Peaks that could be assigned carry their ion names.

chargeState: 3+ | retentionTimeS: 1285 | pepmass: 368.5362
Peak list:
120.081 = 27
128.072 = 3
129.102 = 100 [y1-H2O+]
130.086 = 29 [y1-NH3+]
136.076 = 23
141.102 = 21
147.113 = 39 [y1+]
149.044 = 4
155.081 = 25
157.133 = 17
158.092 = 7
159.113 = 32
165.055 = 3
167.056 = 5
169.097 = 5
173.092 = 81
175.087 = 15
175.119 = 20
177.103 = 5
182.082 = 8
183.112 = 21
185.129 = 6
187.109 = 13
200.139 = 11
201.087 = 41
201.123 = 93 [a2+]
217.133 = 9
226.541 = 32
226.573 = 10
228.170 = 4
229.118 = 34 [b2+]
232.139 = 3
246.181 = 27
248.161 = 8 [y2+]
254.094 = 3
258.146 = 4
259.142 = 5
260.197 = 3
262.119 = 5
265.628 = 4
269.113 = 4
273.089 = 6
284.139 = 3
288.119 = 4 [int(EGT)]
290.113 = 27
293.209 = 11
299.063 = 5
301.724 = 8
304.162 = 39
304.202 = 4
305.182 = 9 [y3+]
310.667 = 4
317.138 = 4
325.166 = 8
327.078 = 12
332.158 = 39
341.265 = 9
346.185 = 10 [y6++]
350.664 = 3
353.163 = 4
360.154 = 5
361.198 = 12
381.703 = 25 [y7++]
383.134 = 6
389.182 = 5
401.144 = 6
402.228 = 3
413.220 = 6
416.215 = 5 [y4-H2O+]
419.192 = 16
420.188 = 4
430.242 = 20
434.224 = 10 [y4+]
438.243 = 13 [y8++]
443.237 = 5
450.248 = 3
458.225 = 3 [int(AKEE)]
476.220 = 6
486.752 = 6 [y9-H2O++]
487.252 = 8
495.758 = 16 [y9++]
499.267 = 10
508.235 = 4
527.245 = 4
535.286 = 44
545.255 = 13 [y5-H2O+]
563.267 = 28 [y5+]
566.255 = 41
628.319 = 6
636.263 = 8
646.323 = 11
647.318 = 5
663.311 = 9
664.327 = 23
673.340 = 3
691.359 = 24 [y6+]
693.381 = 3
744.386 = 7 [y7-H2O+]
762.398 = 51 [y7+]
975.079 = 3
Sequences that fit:
* LDLAKEEGTK | 0.99
PTMs: none
Elemental formula: C47H82N12O18
Share of listed intensity explained: 35%
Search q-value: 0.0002
Protein match: Methyl-accepting chemotaxis protein (CBS1_00925, A0ABX5QQM5)
Residues: 218-227
Observed mass: 1102.587 Da

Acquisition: Biological source: Fervidobacterium changbaicum. Experimental condition: strain: CBS-1; genome: CP026721. The proteins were cleaved with trypsin. Spectra were acquired on Orbitrap Exploris 480.